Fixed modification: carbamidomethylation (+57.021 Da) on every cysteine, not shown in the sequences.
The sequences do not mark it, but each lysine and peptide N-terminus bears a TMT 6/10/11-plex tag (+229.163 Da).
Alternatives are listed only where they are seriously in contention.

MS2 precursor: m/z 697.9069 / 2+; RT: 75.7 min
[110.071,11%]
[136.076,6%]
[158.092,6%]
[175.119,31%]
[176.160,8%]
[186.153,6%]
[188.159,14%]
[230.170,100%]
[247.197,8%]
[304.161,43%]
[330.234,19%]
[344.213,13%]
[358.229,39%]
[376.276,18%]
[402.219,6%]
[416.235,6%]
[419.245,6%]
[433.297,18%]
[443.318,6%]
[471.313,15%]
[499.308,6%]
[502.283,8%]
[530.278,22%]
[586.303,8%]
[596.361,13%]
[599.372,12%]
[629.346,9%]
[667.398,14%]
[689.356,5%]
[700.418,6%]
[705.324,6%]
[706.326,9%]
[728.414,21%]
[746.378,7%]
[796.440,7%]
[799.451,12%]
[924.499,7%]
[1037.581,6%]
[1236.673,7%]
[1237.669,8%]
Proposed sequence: QIQEAYGK
How sure: firm
Modifications: only the fixed ones; Molecular formula: C57[13C]8H105N13[15N]2O18; Precursor mass error: +1.5 ppm; Share of listed intensity explained: 56%; Bonds covered: 7 of 7; Measured neutral mass: 1393.799 Da; Order not fixed by the main ion series: none
What each peak is:
* 376.28 = y1 +K
* 433.30 = y2 +G
* 596.36 = y3 +Y
* 667.40 = y4 +A
* 796.44 = y5 +E
* 924.50 = y6 +Q
* 1037.58 = y7 +I
* 358.23 = b1 +Q
* 471.31 = b2 +I
* 599.37 = b3 +Q
* 728.41 = b4 +E
* 799.45 = b5 +A
* 330.23 = a1
* 443.32 = a2
* 700.42 = a4
* 136.08 = imm. Y
* 230.17 = intact tag

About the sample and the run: Species of origin: Sus scrofa domesticus. Lung proteins extracted by boiling in SDS/NP-40 lysis buffer, BCA and in-gel quantitation, TMT 11-plex labelling, peptide fractionation, Orbitrap LC-MS with MS2, SPS-MS3 or RTS-MS3 acquisition. Proteolysis: trypsin. Fragment spectra were generated by HCD and measured on Orbitrap Fusion Lumos.